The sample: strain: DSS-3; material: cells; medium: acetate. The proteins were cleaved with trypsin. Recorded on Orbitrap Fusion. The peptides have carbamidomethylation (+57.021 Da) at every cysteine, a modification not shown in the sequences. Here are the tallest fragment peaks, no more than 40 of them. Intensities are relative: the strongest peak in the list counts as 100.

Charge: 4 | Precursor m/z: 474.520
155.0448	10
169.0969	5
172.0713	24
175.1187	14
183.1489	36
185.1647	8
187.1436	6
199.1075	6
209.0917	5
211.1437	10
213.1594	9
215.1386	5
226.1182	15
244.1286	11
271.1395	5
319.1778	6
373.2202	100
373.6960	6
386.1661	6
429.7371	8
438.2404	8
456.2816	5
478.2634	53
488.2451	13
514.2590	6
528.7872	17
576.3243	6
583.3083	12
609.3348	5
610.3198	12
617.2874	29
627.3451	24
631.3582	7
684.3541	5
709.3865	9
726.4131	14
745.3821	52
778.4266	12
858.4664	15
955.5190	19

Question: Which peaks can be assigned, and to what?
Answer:
y1 +R: 175.1187
y3 +PT: 373.2202
y4 +D: 488.2451
y5 +E: 617.2874
y6 +K: 745.3821
y7 +I: 858.4664
y7 2+: 429.7371
y8 +P: 955.5190
y8 2+: 478.2634
y8 3+: 319.1778
y9 2+ +T: 528.7872
b2 +GN: 172.0713
b3 +V: 271.1395
b4 +D: 386.1661
b5 +K: 514.2590
b6 +I: 627.3451
b7 +V: 726.4131
y10-H2O 2+: 576.3243
b2-NH3: 155.0448
b6-H2O: 609.3348
b6-NH3: 610.3198
b7-NH3: 709.3865
internal PI-CO: 183.1489
internal IV-CO: 185.1647
internal LT-CO: 187.1436
internal TP: 199.1075
internal PI: 211.1437
internal IV: 213.1594
internal LT: 215.1386
internal DK: 244.1286
internal VDKI: 456.2816
internal PIKED: 583.3083

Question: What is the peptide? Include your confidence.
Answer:
1. GNVDKIVLTPIKEDPTR 0.99

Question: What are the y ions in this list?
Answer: y1, y3, y4, y5, y6, y7, y8 and y9.

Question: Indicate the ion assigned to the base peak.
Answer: Ion y3 is the peak at m/z 373.2202: the last 3 residues (PTR), charge 1+.

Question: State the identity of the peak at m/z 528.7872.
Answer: Identity of m/z 528.7872: y9 2+ - the last 9 residues (TPIKEDPTR), charge 2+.